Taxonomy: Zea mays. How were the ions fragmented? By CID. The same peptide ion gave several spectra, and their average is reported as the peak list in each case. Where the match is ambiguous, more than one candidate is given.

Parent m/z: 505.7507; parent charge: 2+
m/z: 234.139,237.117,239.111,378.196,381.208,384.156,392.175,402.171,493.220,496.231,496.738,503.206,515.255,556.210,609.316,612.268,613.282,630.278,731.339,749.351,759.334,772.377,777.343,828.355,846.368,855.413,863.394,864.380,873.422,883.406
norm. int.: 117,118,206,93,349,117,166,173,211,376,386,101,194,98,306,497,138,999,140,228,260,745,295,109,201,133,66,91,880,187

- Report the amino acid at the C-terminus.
  Residue: lysine (K).

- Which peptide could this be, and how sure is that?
  HTYLDFSK
Probability correct: 0.99

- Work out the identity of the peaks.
  y2 234.14
b2 239.11
int TYL 378.20
y3 381.21
b3-18 384.16
int YLD 392.18
b3 402.17
int TYLD 493.22
y4 496.23
precursor-18(2+) 496.74
b4 515.26
y5 609.32
b5-18 612.27
b5-18 iso1 613.28
b5 630.28
a6 749.35
b6-18 759.33
y6 772.38
b6 777.34
b7-18 846.37
y7-18 855.41
b7 864.38
y7 873.42

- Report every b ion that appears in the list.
  b2, b3, b4, b5, b6 and b7.

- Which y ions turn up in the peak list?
  y2, y3, y4, y5, y6 and y7.